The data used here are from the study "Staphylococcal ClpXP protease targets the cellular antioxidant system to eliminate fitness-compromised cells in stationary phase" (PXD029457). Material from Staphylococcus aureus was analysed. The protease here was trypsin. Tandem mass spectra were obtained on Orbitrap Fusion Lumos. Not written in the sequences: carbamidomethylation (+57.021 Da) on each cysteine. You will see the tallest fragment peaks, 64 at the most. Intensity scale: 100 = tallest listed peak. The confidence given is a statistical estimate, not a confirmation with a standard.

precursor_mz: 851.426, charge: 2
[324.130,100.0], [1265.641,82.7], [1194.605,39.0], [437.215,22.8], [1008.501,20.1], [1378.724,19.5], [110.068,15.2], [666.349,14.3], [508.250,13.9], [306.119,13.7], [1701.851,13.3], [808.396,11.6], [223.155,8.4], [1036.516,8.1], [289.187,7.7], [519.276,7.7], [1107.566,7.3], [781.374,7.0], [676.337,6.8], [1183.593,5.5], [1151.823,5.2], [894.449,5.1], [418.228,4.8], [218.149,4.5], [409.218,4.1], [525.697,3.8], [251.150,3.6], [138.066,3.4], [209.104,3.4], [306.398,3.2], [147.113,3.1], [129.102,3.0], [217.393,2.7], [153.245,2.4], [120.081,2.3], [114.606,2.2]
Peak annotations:
mz,ion
147.11,y1 +K
218.15,y2 +A
289.19,y3 +A
418.23,y4 +E
519.28,y5 +T
666.35,y6 +F
781.37,y7 +D
894.45,y8 +I
1008.50,y9 +N
1107.57,y10 +V
1194.61,y11 +S
1265.64,y12 +A
1378.72,y13 +I
324.13,b3 +DAH
437.22,b4 +I
508.25,b5 +A
808.40,b8 +SVN
1036.52,b10 +ID
1183.59,b11 +F
129.10,y1-H2O
306.12,b3-H2O
676.34,b7-H2O
409.22,a4
1701.85,p
209.10,int. AH
223.16,int. HI-CO
251.15,int. HI
120.08,imm F
Candidate: DAHIASVNIDFTEAAK (confidence 0.99)
PTMs: none
Monoisotopic mass: 1700.8370 Da
Cleavages seen: 13 of 15
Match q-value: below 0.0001
Protein match: Catabolite control protein A (ccpA, P67655)
Taxon: Staphylococcus aureus
Residues whose order the peaks leave open: D1-H3